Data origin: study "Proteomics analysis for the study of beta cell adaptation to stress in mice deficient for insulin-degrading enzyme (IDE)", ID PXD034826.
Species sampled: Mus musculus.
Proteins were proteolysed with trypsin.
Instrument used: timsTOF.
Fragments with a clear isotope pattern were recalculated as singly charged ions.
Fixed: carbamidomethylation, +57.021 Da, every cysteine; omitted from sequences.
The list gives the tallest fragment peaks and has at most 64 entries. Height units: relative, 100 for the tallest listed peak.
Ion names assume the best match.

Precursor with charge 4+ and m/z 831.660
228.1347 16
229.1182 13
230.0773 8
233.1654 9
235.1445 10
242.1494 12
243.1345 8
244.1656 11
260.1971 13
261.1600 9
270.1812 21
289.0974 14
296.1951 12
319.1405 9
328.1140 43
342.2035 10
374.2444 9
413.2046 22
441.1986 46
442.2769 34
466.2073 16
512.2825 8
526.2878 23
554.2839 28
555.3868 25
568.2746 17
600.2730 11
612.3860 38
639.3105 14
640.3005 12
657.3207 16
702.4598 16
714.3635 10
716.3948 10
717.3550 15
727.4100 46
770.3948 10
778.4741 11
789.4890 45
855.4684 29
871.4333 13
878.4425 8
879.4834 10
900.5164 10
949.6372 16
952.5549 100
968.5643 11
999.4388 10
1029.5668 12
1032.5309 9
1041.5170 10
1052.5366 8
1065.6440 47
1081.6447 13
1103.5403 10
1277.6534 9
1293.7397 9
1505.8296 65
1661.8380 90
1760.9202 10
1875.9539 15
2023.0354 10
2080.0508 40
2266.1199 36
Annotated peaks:
442.2769	y4
612.3860	y6
727.4100	y7
855.4684	y8
968.5643	y9
1081.6447	y10
1760.9202	y16
1875.9539	y17
2023.0354	y18
2080.0508	y19
2266.1199	y20
657.3207	b7
770.3948	b8
568.2746	b6-H2O
639.3105	b7-H2O
640.3005	b7-NH3
Peptide: ETGANLAICQWGFDDEANHLLLQN(+0.98)GLPAVR
Match probability: 0.90
Modified residues: deamidation on N24
Calculated mass: 3322.6041 Da
Bond coverage: 13 of 29
Order taken from the database: E1-A7, C9-Q10, D15-L20, G25-L26, P27-R30